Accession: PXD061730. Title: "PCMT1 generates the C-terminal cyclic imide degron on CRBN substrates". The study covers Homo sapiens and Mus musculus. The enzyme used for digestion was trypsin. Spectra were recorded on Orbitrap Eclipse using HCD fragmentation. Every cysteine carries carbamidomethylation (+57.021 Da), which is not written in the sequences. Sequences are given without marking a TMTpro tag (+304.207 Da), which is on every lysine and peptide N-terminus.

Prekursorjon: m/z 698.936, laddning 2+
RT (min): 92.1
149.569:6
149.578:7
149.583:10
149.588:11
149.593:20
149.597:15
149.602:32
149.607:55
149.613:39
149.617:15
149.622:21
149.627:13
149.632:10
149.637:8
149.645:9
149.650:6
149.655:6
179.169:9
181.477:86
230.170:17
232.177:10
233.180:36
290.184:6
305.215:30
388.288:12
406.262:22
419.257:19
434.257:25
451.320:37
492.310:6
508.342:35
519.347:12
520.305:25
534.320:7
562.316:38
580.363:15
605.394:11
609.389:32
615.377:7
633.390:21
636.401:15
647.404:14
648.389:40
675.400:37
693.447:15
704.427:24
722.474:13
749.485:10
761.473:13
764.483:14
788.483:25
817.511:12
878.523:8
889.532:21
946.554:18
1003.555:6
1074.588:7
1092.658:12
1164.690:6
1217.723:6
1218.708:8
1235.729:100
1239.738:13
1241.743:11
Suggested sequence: TLEIQGK [98%]
Mods: only the fixed ones | Chemical formula: C50[13C]14H111N11[15N]4O18 | Calculated mass: 1395.8583 Da | Share of listed intensity explained: 21% | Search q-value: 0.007
Marked peaks: 305.215 is whole tag | 406.262 is b1 | 451.320 is y1 | 508.342 is y2 | 519.347 is b2 | 636.401 is y3 | 648.389 is b3 | 749.485 is y4 | 761.473 is b4 | 878.523 is y5 | 889.532 is b5 | 946.554 is b6